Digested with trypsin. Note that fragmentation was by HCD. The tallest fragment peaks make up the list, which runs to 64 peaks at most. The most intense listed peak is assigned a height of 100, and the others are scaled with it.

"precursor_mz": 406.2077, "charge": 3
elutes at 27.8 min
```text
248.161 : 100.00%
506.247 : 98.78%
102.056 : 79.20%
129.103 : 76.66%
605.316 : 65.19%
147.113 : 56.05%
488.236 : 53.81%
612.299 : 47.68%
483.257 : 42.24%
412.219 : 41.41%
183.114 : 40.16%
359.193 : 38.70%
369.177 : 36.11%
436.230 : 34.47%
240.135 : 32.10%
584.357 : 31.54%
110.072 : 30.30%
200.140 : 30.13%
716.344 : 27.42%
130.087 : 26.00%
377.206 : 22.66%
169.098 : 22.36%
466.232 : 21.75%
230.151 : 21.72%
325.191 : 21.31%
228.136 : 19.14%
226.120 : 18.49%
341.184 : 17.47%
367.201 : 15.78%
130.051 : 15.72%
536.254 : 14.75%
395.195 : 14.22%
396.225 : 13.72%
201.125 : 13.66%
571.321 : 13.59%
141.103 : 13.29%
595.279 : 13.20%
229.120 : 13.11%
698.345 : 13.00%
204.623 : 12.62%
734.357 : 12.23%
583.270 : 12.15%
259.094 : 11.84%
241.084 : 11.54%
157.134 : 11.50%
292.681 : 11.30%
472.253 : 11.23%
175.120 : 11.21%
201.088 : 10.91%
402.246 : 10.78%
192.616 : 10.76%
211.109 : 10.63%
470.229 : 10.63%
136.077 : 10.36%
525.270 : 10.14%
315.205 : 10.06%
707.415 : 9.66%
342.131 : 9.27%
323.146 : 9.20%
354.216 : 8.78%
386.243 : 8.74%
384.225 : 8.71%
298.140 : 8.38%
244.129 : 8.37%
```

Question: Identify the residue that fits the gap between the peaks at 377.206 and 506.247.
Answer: The spacing of 129.041 matches glutamate (E), whose residue mass is 129.043.

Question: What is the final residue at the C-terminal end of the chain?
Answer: The residue is lysine (K).

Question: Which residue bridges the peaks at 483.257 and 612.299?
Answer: Subtraction gives 129.042, which matches the residue mass of glutamate (E) (129.043).

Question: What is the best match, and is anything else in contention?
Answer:
- DKPAAEVEETK | high

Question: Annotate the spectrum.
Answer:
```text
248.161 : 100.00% y2
506.247 : 98.78% y4
102.056 : 79.20% immonium E
129.103 : 76.66% y1-H2O
605.316 : 65.19% y5
147.113 : 56.05% y1
488.236 : 53.81% y4-H2O
612.299 : 47.68% b6
483.257 : 42.24% b5
412.219 : 41.41% b4
183.114 : 40.16% none
359.193 : 38.70% y3-H2O
369.177 : 36.11% int(PAAE)
436.230 : 34.47% none
240.135 : 32.10% int(PAA)
584.357 : 31.54% none
110.072 : 30.30% none
200.140 : 30.13% none
716.344 : 27.42% y6-H2O
130.087 : 26.00% y1-NH3
377.206 : 22.66% y3
169.098 : 22.36% int(PA)
466.232 : 21.75% b5-NH3
230.151 : 21.72% y2-H2O
325.191 : 21.31% none
228.136 : 19.14% none
226.120 : 18.49% b2-H2O
341.184 : 17.47% b3
367.201 : 15.78% none
130.051 : 15.72% none
536.254 : 14.75% none
395.195 : 14.22% b4-NH3
396.225 : 13.72% none
201.125 : 13.66% int(EV-CO)
571.321 : 13.59% none
141.103 : 13.29% int(PA-CO)
595.279 : 13.20% b6-NH3
229.120 : 13.11% int(EV)
698.345 : 13.00% none
204.623 : 12.62% none
734.357 : 12.23% y6
583.270 : 12.15% none
259.094 : 11.84% int(EE)
241.084 : 11.54% int(EE-H2O)
157.134 : 11.50% none
292.681 : 11.30% none
472.253 : 11.23% none
175.120 : 11.21% none
201.088 : 10.91% int(AE)
402.246 : 10.78% none
192.616 : 10.76% none
211.109 : 10.63% int(EV-H2O)
470.229 : 10.63% none
136.077 : 10.36% none
525.270 : 10.14% none
315.205 : 10.06% none
707.415 : 9.66% none
342.131 : 9.27% none
323.146 : 9.20% none
354.216 : 8.78% none
386.243 : 8.74% none
384.225 : 8.71% a4
298.140 : 8.38% b6-NH3++
244.129 : 8.37% b2
```

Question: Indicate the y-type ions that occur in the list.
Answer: y1, y2, y3, y4, y5 and y6.

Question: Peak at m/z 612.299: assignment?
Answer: The peak at m/z 612.299 comes from b6, that is, the first 6 residues (DKPAAE), charge 1+.